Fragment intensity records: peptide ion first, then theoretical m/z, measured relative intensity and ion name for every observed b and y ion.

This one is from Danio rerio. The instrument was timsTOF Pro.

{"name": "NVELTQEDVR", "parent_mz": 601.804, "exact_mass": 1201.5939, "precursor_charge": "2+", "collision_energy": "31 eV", "mz_array": [214.119,274.187,343.161,389.214,456.245,518.257,557.293,646.315,685.352,747.363,814.394,860.447,989.490], "intensity_array": [36.3,100.0,63.7,23.0,26.5,31.9,10.6,62.8,53.1,46.0,48.7,18.6,62.0], "ann": ["b2","y2","b3","y3","b4","y4","b5","y5","b6","y6","b7","y7","y8"]}

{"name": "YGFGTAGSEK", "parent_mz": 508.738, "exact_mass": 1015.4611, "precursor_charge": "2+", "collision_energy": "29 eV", "mz_array": [221.092,276.155,363.187,368.160,420.209,425.182,491.246,592.294,597.267,649.315,796.384,853.405], "intensity_array": [41.1,8.1,46.8,41.9,88.7,22.6,90.3,36.3,31.4,100.0,47.6,74.2], "ann": ["b2","y2","y3","b3","y4","b4","y5","y6","b6","y7","y8","y9"]}

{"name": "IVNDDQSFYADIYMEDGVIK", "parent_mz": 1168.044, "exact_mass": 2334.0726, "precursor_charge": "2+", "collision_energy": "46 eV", "mz_array": [260.197,327.203,359.265,416.287,442.230,531.314,557.257,660.356,685.315,772.347,791.397,919.416,954.460,1067.544,1082.479,1153.516,1182.571,1253.608,1268.543,1381.627,1416.672,1563.740,1650.772], "intensity_array": [17.7,36.0,36.8,61.8,42.7,100.0,68.4,64.0,63.2,71.3,33.1,48.5,63.2,36.0,50.0,25.7,26.5,32.3,33.1,6.6,16.9,6.6,37.5], "ann": ["y2","b3","y3","y4","b4","y5","b5","y6","b6","b7","y7","b8","y8","y9","b9","b10","y10","y11","b11","b12","y12","y13","y14"]}

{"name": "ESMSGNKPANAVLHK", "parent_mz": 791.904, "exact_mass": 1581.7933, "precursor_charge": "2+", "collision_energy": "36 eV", "mz_array": [284.172,397.256,496.324,567.361,606.219,681.404,734.314,849.494,977.589,1186.552,1235.686,1299.636], "intensity_array": [22.4,44.8,22.4,65.5,15.5,37.9,87.9,100.0,79.3,55.2,15.5,39.6], "ann": ["y2","y3","y4","y5","b6","y6","b7","y8","y9","b12","y12","b13"]}

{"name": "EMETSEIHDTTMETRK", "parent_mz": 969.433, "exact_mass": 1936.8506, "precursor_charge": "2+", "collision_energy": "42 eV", "mz_array": [390.133,404.262,491.181,533.304,578.213,664.345,707.255,765.392,820.339,866.440,957.398,981.467,1072.425,1118.526,1231.610,1405.561,1447.685], "intensity_array": [50.9,83.6,52.7,100.0,41.8,56.3,65.5,45.5,32.7,94.5,18.2,43.6,32.7,72.7,43.6,60.0,61.8], "ann": ["b3","y3","b4","y4","b5","y5","b6","y6","b7","y7","b8","y8","b9","y9","y10","b12","y12"]}

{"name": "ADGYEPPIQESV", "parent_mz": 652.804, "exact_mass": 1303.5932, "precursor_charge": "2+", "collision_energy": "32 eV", "mz_array": [205.118,244.093,334.161,407.156,462.219,536.199,633.251,672.356,730.304,769.409,843.388,898.452,971.447,1100.490], "intensity_array": [80.0,56.9,100.0,81.5,69.2,33.8,13.8,29.2,56.9,75.4,30.8,52.3,41.5,35.4], "ann": ["y2","b3","y3","b4","y4","b5","b6","y6","b7","y7","b8","y8","b9","b10"]}

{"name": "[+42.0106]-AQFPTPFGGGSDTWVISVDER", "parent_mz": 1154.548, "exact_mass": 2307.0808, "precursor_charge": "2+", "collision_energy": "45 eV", "mz_array": [242.114,304.162,389.182,419.188,486.235,518.257,587.282,605.289,718.373,817.441,831.404,1002.468,1003.521,1104.568], "intensity_array": [66.0,22.3,47.9,42.6,36.2,83.0,100.0,89.4,47.9,22.3,55.3,12.8,19.2,9.6], "ann": ["b2","y2","b3","y3","b4","y4","b5","y5","y6","y7","b7","b10","y8","y9"]}

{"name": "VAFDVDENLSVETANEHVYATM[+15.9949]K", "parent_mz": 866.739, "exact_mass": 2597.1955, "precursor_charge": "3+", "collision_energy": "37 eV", "mz_array": [294.148,318.181,395.196,433.208,466.233,532.277,554.758,629.296,640.801,647.304,705.322,728.365,754.856,776.346,798.372,854.914,865.424,890.389,911.936,935.926,976.457,994.466,1003.473,1033.970,1083.505,1108.509,1141.018,1214.552,1250.071,1280.594,1318.616,1409.637,1595.737], "intensity_array": [34.7,42.8,23.5,100.0,38.8,9.2,41.8,39.8,52.1,39.8,72.5,9.2,23.5,10.2,22.4,63.3,10.2,25.5,10.2,42.8,51.0,30.6,12.2,23.5,38.8,37.7,37.7,49.0,44.9,18.4,9.2,9.2,27.5], "ann": ["y2","b3","y3","b4","y4","b5","y9++","y5","y11++","b6","y12++","y6","y13++","b7","y14++","y15++","y7","b8","y16++","b17++","y17++","y8","b9","y18++","y19++","y9","y20++","y21++","y22++","y11","b12","y12","y14"]}

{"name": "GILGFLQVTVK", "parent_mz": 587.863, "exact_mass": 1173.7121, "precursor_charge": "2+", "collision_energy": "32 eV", "mz_array": [284.197,341.218,347.229,446.297,488.287,574.356,601.371,687.440,729.429,834.508,891.530,1004.614], "intensity_array": [15.6,87.1,95.2,88.4,6.8,15.6,6.1,32.6,6.1,44.2,100.0,12.2], "ann": ["b3","b4","y3","y4","b5","y5","b6","y6","b7","y7","y8","y9"]}